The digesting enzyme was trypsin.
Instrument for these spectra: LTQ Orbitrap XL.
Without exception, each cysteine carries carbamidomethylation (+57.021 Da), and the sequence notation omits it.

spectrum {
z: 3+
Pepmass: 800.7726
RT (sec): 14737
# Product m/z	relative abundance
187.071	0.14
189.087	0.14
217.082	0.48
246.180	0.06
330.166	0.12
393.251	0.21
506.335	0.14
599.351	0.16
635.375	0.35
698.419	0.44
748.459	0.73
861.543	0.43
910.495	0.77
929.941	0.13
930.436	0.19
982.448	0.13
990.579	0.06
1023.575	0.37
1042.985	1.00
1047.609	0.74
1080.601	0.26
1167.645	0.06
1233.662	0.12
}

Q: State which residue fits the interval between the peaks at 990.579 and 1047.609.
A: Between the peaks lies a gap of 57.030, matching glycine (G), for which the residue mass is 57.021.

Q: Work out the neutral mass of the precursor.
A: 2399.296 Da, where the mass equals 3 times (m/z − 1.00728).

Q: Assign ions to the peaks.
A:
b8 910.495
y9 1047.609
y6 748.459
b2 217.082
b6 698.419
y7 861.543
b9 1023.575
y5 635.375
b10 1080.601
y3 393.251
b5 599.351
y4 506.335
internal-GE 187.071
a2 189.087
b3 330.166
y11 1233.662
y2 246.180
b11 1167.645
y8 990.579

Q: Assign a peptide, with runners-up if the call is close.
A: SELIRVPDIGSGEGEIIELFVK (99%)

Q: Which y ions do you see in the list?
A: y2, y3, y4, y5, y6, y7, y8, y9 and y11.

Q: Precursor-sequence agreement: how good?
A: Calculation gives m/z 800.7722, hence an error of +0.5 ppm.

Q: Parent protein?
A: Acetyltransferase component of pyruvate dehydrogenase complex (aceF, Q88QZ6), residues 2 to 23.

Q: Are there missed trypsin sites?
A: The missed-cleavage count is 1, with no cut after R5.